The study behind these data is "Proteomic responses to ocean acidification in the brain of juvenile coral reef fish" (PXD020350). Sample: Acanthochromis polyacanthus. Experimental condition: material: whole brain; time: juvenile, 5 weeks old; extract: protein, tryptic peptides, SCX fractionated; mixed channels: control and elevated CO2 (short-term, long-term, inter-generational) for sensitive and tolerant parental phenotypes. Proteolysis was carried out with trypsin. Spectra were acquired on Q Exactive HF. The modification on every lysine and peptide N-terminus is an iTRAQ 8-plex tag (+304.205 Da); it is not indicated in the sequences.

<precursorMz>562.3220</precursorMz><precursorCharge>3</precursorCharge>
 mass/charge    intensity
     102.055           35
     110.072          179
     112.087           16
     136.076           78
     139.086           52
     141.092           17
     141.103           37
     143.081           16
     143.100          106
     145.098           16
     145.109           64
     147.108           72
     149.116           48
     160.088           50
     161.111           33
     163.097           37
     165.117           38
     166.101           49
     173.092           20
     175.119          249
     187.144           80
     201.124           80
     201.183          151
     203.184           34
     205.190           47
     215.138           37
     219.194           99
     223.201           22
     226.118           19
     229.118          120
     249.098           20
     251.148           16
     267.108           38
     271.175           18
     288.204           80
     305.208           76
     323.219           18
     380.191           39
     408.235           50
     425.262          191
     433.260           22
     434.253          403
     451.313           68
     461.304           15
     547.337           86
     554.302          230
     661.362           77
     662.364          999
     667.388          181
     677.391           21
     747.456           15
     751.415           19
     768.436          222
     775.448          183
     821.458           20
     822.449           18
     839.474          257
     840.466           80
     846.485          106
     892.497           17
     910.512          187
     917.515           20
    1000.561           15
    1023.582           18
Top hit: EIDIAATLEHIR (99%)
Modified residues: only the fixed ones; Formula: C67[13C]7H125N20[15N]O23; Matched intensity: 75%; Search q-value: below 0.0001; From protein: Protein tyrosine phosphatase receptor type Na (A0A3Q1F311); Protein positions: 904-915; Species: Acanthochromis polyacanthus; Observed mass: 1683.944 Da; Residues the ladder does not order: none
Peaks accounted for: 102.06 = Imm-E, 110.07 = Imm-H, 112.09 = Imm-R-NH3, 143.08 = int AA, 145.10 = int AT-CO, 173.09 = int AT, 175.12 = y1, 187.14 = int TL-CO, 201.12 = int ID-CO, 215.14 = int TL, 229.12 = int ID, 249.10 = int EH-H2O, 251.15 = int HI, 267.11 = int EH, 271.18 = y2-NH3, 288.20 = y2, 380.19 = int LEH, 408.24 = y3-NH3, 425.26 = y3, 434.25 = b1, 547.34 = b2, 554.30 = y4, 662.36 = b3, 667.39 = y5, 747.46 = a4, 751.42 = y6-NH3, 768.44 = y6, 775.45 = b4, 821.46 = y7-H2O, 822.45 = y7-NH3, 839.47 = y7, 846.49 = b5, 892.50 = y8-H2O, 910.51 = y8, 917.52 = b6, 1000.56 = b7-H2O, 1023.58 = y9